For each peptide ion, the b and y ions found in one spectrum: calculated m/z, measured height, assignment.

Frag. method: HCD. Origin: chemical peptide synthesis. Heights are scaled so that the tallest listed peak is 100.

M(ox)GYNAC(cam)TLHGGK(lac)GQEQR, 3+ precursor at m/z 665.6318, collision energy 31
175.119 (Intensität 30) = y1
205.064 (Intensität 59) = b2
303.178 (Intensität 28) = y2
368.127 (Intensität 37) = b3
432.220 (Intensität 8) = y3
466.233 (Intensität 5) = y8(2+)
482.170 (Intensität 10) = b4
534.763 (Intensität 56) = y9(2+)
553.208 (Intensität 7) = b5
591.305 (Intensität 28) = y10(2+)
617.300 (Intensität 42) = y5
641.829 (Intensität 8) = y11(2+)
689.798 (Intensität 1) = b12(2+)
817.416 (Intensität 8) = y6
874.438 (Intensität 22) = y7
895.916 (Intensität 3) = y15(2+)
924.426 (Intensität 9) = y16(2+)
931.459 (Intensität 100) = y8
1068.518 (Intensität 38) = y9
1181.602 (Intensität 6) = y10
1282.650 (Intensität 4) = y11

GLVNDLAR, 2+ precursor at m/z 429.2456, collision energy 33
171.113 (Intensität 30) = b2
175.119 (Intensität 29) = y1
246.156 (Intensität 9) = y2
270.181 (Intensität 3) = b3
359.240 (Intensität 42) = y3
474.267 (Intensität 27) = y4
588.310 (Intensität 100) = y5
687.378 (Intensität 70) = y6

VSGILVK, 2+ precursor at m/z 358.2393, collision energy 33
147.113 (Intensität 92) = y1
187.108 (Intensität 22) = b2
244.129 (Intensität 5) = b3
246.181 (Intensität 100) = y2
357.213 (Intensität 18) = b4
359.265 (Intensität 54) = y3
470.297 (Intensität 15) = b5
472.349 (Intensität 7) = y4
529.371 (Intensität 33) = y5
616.403 (Intensität 100) = y6

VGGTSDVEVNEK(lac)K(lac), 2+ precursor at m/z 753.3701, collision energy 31
157.097 (Intensität 58) = b2
214.119 (Intensität 46) = b3
219.134 (Intensität 5) = y1
315.166 (Intensität 34) = b4
402.198 (Intensität 25) = b5
495.261 (Intensität 3) = y7(2+)
517.225 (Intensität 26) = b6
548.293 (Intensität 18) = y3
616.294 (Intensität 15) = b7
644.307 (Intensität 5) = b12(2+)
662.336 (Intensität 71) = y4
675.325 (Intensität 3) = y11(2+)
703.836 (Intensität 14) = y12(2+)
745.336 (Intensität 44) = b8
761.404 (Intensität 72) = y5
844.405 (Intensität 5) = b9
890.447 (Intensität 100) = y6
989.515 (Intensität 48) = y7
1104.542 (Intensität 51) = y8
1191.574 (Intensität 52) = y9
1292.622 (Intensität 5) = y10
1349.643 (Intensität 9) = y11
1406.665 (Intensität 32) = y12

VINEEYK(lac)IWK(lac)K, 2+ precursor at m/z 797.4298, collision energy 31
147.113 (Intensität 100) = y1
213.160 (Intensität 87) = b2
327.203 (Intensität 51) = b3
347.229 (Intensität 71) = y2
533.308 (Intensität 100) = y3
634.332 (Intensität 1) = y8(2+)
646.392 (Intensität 56) = y4
724.377 (Intensität 12) = b10(2+)
846.508 (Intensität 28) = y5
948.467 (Intensität 2) = b7
1009.572 (Intensität 55) = y6
1138.614 (Intensität 21) = y7
1267.657 (Intensität 22) = y8
1381.700 (Intensität 52) = y9

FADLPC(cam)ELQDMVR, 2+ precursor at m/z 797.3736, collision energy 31
175.119 (Intensität 14) = y1
219.113 (Intensität 21) = b2
274.187 (Intensität 2) = y2
334.140 (Intensität 100) = b3
405.228 (Intensität 16) = y3
447.224 (Intensität 6) = b4
520.255 (Intensität 6) = y4
525.739 (Intensität 1) = y8(2+)
544.277 (Intensität 1) = b5
574.265 (Intensität 42) = y9(2+)
630.807 (Intensität 1) = y10(2+)
648.313 (Intensität 9) = y5
704.307 (Intensität 2) = b6
761.397 (Intensität 11) = y6
890.440 (Intensität 11) = y7
946.434 (Intensität 1) = b8
1050.471 (Intensität 14) = y8
1147.523 (Intensität 91) = y9
1260.608 (Intensität 2) = y10
1375.634 (Intensität 4) = y11
1446.672 (Intensität 1) = y12

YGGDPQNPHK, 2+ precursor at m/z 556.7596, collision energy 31
147.113 (Intensität 22) = y1
221.092 (Intensität 52) = b2
278.114 (Intensität 25) = b3
284.172 (Intensität 13) = y2
360.693 (Intensität 44) = y6(2+)
381.224 (Intensität 30) = y3
393.140 (Intensität 43) = b4
418.206 (Intensität 12) = y7(2+)
446.717 (Intensität 6) = y8(2+)
475.228 (Intensität 14) = y9(2+)
490.193 (Intensität 2) = b5
495.267 (Intensität 10) = y4
618.252 (Intensität 4) = b6
623.326 (Intensität 4) = y5
720.379 (Intensität 100) = y6
732.295 (Intensität 2) = b7
835.406 (Intensität 6) = y7
892.427 (Intensität 14) = y8
949.449 (Intensität 34) = y9
966.406 (Intensität 3) = b9

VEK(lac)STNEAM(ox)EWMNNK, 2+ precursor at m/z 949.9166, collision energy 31
147.113 (Intensität 27) = y1
229.118 (Intensität 21) = b2
261.156 (Intensität 34) = y2
375.199 (Intensität 60) = y3
429.234 (Intensität 100) = b3
506.239 (Intensität 56) = y4
520.220 (Intensität 14) = y8(2+)
604.261 (Intensität 1) = b10(2+)
692.318 (Intensität 42) = y5
731.357 (Intensität 5) = b6
762.821 (Intensität 4) = b12(2+)
821.361 (Intensität 34) = y6
835.861 (Intensität 1) = y13(2+)
860.400 (Intensität 11) = b7
931.437 (Intensität 1) = b8
968.396 (Intensität 12) = y7
1039.434 (Intensität 21) = y8
1078.472 (Intensität 1) = b9
1168.476 (Intensität 8) = y9
1207.515 (Intensität 2) = b10
1282.519 (Intensität 19) = y10
1383.567 (Intensität 21) = y11
1470.599 (Intensität 34) = y12
1670.715 (Intensität 1) = y13

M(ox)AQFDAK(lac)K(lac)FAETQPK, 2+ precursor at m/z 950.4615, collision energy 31
147.113 (Intensität 13) = y1
219.080 (Intensität 35) = b2
244.166 (Intensität 100) = y2
347.138 (Intensität 88) = b3
372.224 (Intensität 8) = y3
473.272 (Intensität 25) = y4
494.207 (Intensität 11) = b4
540.755 (Intensität 1) = b8(2+)
602.314 (Intensität 21) = y5
609.234 (Intensität 9) = b5
610.830 (Intensität 8) = y9(2+)
646.348 (Intensität 3) = y10(2+)
649.808 (Intensität 1) = b10(2+)
673.352 (Intensität 37) = y6
680.271 (Intensität 10) = b6
820.420 (Intensität 54) = y7
841.425 (Intensität 1) = y13(2+)
877.409 (Intensität 1) = b14(2+)
880.387 (Intensität 9) = b7
1020.536 (Intensität 53) = y8
1080.503 (Intensität 2) = b8
1220.652 (Intensität 29) = y9
1227.571 (Intensität 1) = b9
1291.689 (Intensität 25) = y10
1406.716 (Intensität 32) = y11
1528.699 (Intensität 1) = b12
1553.785 (Intensität 24) = y12
1656.757 (Intensität 1) = b13
1681.843 (Intensität 4) = y13
1752.880 (Intensität 2) = y14

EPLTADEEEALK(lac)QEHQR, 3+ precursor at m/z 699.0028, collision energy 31
175.119 (Intensität 100) = y1
220.622 (Intensität 1) = y3(2+)
303.178 (Intensität 16) = y2
440.236 (Intensität 19) = y3
441.234 (Intensität 6) = b4
449.230 (Intensität 6) = y6(2+)
505.773 (Intensität 2) = y7(2+)
512.271 (Intensität 3) = b5
541.291 (Intensität 4) = y8(2+)
569.279 (Intensität 16) = y4
605.812 (Intensität 1) = y9(2+)
627.298 (Intensität 2) = b6
670.334 (Intensität 6) = y10(2+)
697.338 (Intensität 23) = y5
699.835 (Intensität 64) = b12(2+)
734.855 (Intensität 15) = y11(2+)
792.368 (Intensität 30) = y12(2+)
827.887 (Intensität 40) = y13(2+)
828.386 (Intensität 19) = b14(2+)
878.411 (Intensität 33) = y14(2+)
885.384 (Intensität 1) = b8
897.454 (Intensität 21) = y6
934.953 (Intensität 10) = y15(2+)
1010.538 (Intensität 12) = y7
1081.575 (Intensität 17) = y8
1198.547 (Intensität 2) = b11
1210.617 (Intensität 2) = y9

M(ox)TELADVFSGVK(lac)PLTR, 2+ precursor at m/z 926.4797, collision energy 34
175.119 (Intensität 100) = y1
249.090 (Intensität 16) = b2
378.133 (Intensität 9) = b3
486.303 (Intensität 13) = y4
842.509 (Intensität 5) = y7
929.541 (Intensität 9) = y8
1076.610 (Intensität 16) = y9
1290.705 (Intensität 8) = y11

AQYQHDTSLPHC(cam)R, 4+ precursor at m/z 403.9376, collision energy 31
175.119 (Intensität 19) = y1
200.103 (Intensität 21) = b2
236.608 (Intensität 12) = y3(2+)
285.134 (Intensität 81) = y4(2+)
335.150 (Intensität 21) = y2
341.676 (Intensität 4) = y5(2+)
363.166 (Intensität 8) = b3
374.842 (Intensität 18) = y9(3+)
385.192 (Intensität 22) = y6(2+)
417.528 (Intensität 1) = y10(3+)
435.716 (Intensität 5) = y7(2+)
466.199 (Intensität 9) = b8(2+)
471.882 (Intensität 18) = y11(3+)
472.209 (Intensität 35) = y3
480.210 (Intensität 2) = b12(3+)
493.230 (Intensität 7) = y8(2+)
514.569 (Intensität 1) = y12(3+)
561.759 (Intensität 27) = y9(2+)
569.261 (Intensität 100) = y4
571.267 (Intensität 10) = b10(2+)
625.788 (Intensität 2) = y10(2+)
682.345 (Intensität 5) = y5
769.377 (Intensität 5) = y6
870.425 (Intensität 5) = y7
931.390 (Intensität 1) = b8
985.452 (Intensität 6) = y8

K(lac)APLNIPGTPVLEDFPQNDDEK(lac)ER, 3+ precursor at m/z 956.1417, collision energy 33
175.119 (Intensität 12) = y1
272.160 (Intensität 4) = b2
304.162 (Intensität 6) = y2
369.213 (Intensität 3) = b3
482.297 (Intensität 6) = b4
504.278 (Intensität 9) = y3
596.340 (Intensität 10) = b5
601.768 (Intensität 38) = y9(2+)
633.320 (Intensität 16) = y4
675.302 (Intensität 3) = y10(2+)
709.424 (Intensität 55) = b6
748.347 (Intensität 17) = y5
863.374 (Intensität 10) = y6
951.939 (Intensität 3) = y15(2+)
964.546 (Intensität 12) = b9
977.417 (Intensität 27) = y7
1079.500 (Intensität 6) = y18(2+)
1105.476 (Intensität 13) = y8
1160.667 (Intensität 4) = b11
1202.528 (Intensität 100) = y9
1349.597 (Intensität 19) = y10
1464.624 (Intensität 15) = y11
1593.666 (Intensität 10) = y12

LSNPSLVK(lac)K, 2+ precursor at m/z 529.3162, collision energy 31
147.113 (Intensität 35) = y1
201.123 (Intensität 37) = b2
315.166 (Intensität 17) = b3
323.710 (Intensität 1) = y5(2+)
347.229 (Intensität 37) = y2
372.237 (Intensität 56) = y6(2+)
429.258 (Intensität 13) = y7(2+)
446.297 (Intensität 16) = y3
456.263 (Intensität 2) = b8(2+)
499.251 (Intensität 5) = b5
559.381 (Intensität 13) = y4
612.335 (Intensität 5) = b6
646.413 (Intensität 19) = y5
711.404 (Intensität 5) = b7
743.466 (Intensität 100) = y6
857.509 (Intensität 19) = y7
944.541 (Intensität 20) = y8